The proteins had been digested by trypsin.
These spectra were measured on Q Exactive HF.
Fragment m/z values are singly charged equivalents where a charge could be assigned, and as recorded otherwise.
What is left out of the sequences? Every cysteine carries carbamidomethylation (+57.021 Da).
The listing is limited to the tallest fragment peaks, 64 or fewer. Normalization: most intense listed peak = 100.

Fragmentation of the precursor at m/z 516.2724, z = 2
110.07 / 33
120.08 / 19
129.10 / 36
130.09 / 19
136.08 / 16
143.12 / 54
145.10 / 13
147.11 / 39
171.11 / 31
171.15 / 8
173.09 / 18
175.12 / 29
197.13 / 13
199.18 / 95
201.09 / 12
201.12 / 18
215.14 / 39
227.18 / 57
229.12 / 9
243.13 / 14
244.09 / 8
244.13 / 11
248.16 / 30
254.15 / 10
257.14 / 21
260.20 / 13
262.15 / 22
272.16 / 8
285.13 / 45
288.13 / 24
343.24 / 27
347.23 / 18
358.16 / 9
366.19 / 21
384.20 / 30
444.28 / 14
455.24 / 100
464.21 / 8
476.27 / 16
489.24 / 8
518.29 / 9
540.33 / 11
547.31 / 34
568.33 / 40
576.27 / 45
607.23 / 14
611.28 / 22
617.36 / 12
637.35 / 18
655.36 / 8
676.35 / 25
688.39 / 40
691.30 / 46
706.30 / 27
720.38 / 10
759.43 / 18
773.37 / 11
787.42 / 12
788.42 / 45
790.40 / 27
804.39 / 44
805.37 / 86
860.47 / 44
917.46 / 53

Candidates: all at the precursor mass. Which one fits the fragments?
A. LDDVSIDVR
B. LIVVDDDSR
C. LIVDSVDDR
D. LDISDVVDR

B
Counting the matched b and y ions gives 3 for A, 8 for B, 4 for C and 2 for D.

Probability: 99%
What each peak is:
y1 175.12
a2 199.18
b2 227.18
y2 262.15
b5 540.33
y5 607.23
b6-18 637.35
b6 655.36
y6 706.30
y7 805.37